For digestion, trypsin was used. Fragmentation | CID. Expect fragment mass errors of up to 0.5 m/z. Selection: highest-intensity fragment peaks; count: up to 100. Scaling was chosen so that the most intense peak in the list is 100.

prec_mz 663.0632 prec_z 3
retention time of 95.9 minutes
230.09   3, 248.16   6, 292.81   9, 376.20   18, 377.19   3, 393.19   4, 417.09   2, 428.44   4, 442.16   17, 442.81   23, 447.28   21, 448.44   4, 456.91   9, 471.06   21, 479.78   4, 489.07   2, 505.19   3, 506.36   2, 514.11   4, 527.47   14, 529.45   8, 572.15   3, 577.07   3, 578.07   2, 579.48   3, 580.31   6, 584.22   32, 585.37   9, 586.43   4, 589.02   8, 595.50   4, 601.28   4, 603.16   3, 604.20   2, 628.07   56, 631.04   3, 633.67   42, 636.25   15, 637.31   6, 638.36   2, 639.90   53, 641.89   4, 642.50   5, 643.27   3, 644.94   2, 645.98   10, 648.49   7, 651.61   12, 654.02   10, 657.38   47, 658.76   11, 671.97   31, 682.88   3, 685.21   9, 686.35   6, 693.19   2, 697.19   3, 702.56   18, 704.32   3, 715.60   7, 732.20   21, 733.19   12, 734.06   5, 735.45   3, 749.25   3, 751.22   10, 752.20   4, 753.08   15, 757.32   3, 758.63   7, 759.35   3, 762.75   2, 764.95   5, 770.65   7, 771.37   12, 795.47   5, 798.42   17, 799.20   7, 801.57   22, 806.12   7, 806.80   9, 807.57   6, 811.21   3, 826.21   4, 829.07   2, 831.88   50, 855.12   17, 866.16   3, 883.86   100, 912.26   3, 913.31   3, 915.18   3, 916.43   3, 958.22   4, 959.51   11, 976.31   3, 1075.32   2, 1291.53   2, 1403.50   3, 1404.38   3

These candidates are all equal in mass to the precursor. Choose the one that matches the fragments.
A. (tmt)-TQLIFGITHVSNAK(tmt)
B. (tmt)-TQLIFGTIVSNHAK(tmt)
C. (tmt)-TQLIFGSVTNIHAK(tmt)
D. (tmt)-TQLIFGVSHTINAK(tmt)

(C)
How many b and y ions does each candidate match? 12 for A, 15 for B, 20 for C and 14 for D.

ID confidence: high, 99%
Annotation: 657.38 parent-H2O(3+); 584.22 y3; 447.28 y2; 702.56 b11(2+); 376.20 y1; 442.16 b2-NH3; 651.61 y10(2+); 771.37 b12(2+); 959.51 b7-NH3; 645.98 b10(2+); 806.80 b13(2+); 456.91 y6(2+); 585.37 y3+i; 685.21 b4; 292.81 y3(2+); 764.95 y12(2+); 448.44 y2+i; 377.19 y1+i; 829.07 y13(2+)